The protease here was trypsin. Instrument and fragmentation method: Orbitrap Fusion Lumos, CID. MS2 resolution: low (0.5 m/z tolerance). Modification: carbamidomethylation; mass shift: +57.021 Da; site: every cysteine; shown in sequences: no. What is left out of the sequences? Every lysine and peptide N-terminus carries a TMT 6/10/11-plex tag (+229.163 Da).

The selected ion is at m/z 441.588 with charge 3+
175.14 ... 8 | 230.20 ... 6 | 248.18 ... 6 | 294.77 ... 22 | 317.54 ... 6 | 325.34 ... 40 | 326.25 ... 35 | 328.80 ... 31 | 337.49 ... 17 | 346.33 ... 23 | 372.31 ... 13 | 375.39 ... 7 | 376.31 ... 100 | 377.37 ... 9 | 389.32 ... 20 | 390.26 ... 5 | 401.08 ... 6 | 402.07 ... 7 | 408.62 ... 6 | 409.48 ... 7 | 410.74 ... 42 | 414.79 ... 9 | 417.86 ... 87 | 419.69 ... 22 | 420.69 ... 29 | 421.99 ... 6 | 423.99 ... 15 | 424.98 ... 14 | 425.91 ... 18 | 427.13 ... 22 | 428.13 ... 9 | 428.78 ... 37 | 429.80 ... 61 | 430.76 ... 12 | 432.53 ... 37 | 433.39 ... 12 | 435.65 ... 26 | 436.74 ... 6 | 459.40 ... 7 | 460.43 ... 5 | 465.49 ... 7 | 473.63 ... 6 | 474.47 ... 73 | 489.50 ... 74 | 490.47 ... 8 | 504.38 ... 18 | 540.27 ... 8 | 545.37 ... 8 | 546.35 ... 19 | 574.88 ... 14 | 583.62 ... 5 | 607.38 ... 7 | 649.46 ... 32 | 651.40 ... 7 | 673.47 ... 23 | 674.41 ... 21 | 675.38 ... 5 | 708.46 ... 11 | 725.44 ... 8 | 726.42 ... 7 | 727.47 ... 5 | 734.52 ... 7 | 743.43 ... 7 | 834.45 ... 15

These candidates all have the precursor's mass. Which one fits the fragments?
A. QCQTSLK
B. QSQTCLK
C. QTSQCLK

(C)

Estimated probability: 95%
What each peak is: 376.31: y1; 417.86: b5++; 489.50: y2; 474.47: b6++; 325.34: y3++; 432.53: y5++; 649.46: y3; 328.80: b4-H2O++; 435.65: prec-H2O+++; 389.32: y4++; 546.35: b3; 834.45: b5; 377.37: y1 M+1; 490.47: y2 M+1; 459.40: b2